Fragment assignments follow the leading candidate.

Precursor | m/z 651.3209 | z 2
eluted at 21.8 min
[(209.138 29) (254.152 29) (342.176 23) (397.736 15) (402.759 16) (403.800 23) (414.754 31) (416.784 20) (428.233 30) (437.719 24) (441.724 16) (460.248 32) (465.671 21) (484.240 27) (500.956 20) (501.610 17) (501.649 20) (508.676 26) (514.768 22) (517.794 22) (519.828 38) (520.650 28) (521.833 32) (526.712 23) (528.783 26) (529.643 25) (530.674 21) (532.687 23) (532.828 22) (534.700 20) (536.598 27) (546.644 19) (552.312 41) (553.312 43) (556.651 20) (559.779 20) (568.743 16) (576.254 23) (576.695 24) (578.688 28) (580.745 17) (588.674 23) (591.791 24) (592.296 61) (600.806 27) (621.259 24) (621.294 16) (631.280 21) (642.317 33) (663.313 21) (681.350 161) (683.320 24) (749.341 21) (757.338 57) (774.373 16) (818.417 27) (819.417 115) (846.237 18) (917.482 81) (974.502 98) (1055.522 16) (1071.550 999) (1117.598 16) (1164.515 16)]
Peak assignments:
- b5, 484.240
- y4, 552.312
- y10-H2O++, 591.791
- y10-NH3++, 592.296
- y10++, 600.806
- b6, 621.294
- parent-H2O++, 642.317
- y5, 681.350
- y6, 818.417
- y7, 917.482
- y8, 974.502
- y9, 1071.550
Peptide matches:
  TEPGVHEYTIR - 99%
Mods: none; Matched intensity: 55%; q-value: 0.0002; From protein: DnaJ homolog subfamily C member 3 (DNAJC3, Q27968); Residues: 297-307; Stretches of unproven order: Y8-R11

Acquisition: The origin of the sample is Bos taurus. The peptides result from digestion with trypsin. Spectrometer: timsTOF.